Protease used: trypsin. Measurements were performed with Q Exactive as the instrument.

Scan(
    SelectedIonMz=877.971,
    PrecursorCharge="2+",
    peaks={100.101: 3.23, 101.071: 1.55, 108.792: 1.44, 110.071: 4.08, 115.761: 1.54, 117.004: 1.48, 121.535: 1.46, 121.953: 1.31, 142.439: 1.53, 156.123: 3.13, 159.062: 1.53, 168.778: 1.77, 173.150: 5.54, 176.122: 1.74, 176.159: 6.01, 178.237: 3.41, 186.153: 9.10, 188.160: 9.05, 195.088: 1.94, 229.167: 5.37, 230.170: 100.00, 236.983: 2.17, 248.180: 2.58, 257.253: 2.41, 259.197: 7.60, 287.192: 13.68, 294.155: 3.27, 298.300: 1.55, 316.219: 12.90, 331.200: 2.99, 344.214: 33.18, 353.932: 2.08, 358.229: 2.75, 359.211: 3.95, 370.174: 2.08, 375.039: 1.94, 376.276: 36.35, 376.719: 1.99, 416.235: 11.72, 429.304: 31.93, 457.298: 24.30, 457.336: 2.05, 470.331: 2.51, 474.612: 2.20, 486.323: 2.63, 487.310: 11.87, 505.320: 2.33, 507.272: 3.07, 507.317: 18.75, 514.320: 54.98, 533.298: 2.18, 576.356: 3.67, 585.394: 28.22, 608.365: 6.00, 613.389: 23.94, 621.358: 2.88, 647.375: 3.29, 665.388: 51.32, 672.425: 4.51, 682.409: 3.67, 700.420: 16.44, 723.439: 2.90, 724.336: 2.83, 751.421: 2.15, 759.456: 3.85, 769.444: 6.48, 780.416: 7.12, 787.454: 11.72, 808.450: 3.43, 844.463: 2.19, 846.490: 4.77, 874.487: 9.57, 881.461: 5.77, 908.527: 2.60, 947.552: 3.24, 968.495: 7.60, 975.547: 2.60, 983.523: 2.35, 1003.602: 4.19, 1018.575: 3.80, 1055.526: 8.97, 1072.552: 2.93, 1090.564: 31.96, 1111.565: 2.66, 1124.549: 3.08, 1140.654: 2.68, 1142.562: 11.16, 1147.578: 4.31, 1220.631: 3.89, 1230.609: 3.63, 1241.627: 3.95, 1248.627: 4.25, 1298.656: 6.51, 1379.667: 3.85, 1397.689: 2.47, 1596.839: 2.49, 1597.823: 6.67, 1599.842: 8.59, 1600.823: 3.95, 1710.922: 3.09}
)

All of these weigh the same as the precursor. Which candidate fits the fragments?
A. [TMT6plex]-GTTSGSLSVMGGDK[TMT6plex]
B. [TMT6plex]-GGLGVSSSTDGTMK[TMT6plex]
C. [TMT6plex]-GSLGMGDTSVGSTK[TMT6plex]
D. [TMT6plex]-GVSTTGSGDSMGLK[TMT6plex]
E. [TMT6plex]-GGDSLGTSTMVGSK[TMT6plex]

[TMT6plex]-GGLGVSSSTDGTMK[TMT6plex] (B). The b and y ion matches total 3 for A, 23 for B, 5 for C, 3 for D and 4 for E.

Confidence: 99%
Annotation: 230.170 is intact tag, 259.197 is a(1), 287.192 is b(1), 316.219 is a(2), 344.214 is b(2), 376.276 is y(1), 429.304 is a(3), 457.298 is b(3), 486.323 is a(4), 507.317 is y(2), 514.320 is b(4), 585.394 is a(5), 608.365 is y(3), 613.389 is b(5), 647.375 is y(4)-H2O, 665.388 is y(4), 672.425 is a(6), 682.409 is b(6)-H2O, 700.420 is b(6), 759.456 is a(7), 769.444 is b(7)-H2O, 780.416 is y(5), 787.454 is b(7), 846.490 is a(8), 874.487 is b(8), 881.461 is y(6), 968.495 is y(7), 1055.526 is y(8), 1072.552 is b(10)-H2O, 1090.564 is b(10), 1124.549 is y(9)-H2O, 1142.562 is y(9), 1147.578 is b(11), 1220.631 is a(12), 1230.609 is b(12)-H2O, 1241.627 is y(10), 1248.627 is b(12), 1298.656 is y(11), 1379.667 is b(13)